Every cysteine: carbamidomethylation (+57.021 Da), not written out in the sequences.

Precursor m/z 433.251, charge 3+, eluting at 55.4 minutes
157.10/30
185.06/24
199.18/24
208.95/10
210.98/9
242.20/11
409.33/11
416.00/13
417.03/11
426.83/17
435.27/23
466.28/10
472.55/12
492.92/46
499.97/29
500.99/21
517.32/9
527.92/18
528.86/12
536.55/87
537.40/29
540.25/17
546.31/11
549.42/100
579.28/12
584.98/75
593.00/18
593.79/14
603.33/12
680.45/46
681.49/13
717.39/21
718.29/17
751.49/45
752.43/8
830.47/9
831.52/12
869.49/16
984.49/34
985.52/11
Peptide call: LLAGIINHGYAR
Assignment confidence: confident
Elemental formula: C59H96N18O15
Monoisotopic mass: 1296.7303 Da
Cleavages seen: 8 of 11
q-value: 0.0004
From protein: Chromodomain-helicase-DNA-binding protein 4 (CHD4, Q14839)
Species: Homo sapiens
Precursor neutral mass: 1296.731 Da
Stretches of unproven order: A3-G4, Y10-R12
Assignments: 157.10 (y1-H2O+) | 199.18 (a2+) | 409.33 (y3+) | 416.00 (y7++) | 466.28 (y4+) | 472.55 (y8++) | 536.55 (y10++) | 593.00 (y11++) | 603.33 (y5+) | 717.39 (y6+) | 830.47 (y7+)

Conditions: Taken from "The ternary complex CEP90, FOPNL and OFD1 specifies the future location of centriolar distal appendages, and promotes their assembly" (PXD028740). Material from Homo sapiens was analysed. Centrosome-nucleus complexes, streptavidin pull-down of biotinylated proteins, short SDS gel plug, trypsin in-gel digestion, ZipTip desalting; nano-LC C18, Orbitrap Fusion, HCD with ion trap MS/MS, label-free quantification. Conditions of this sample: strain: HEK293 Flp-In T-REx; material: centrosome-nucleus complexes; extract: streptavidin pull-down (BioID). The protease here was trypsin. Mass spectrometer Orbitrap Fusion, fragmentation CID. Fragment m/z values are accurate only to about 0.5.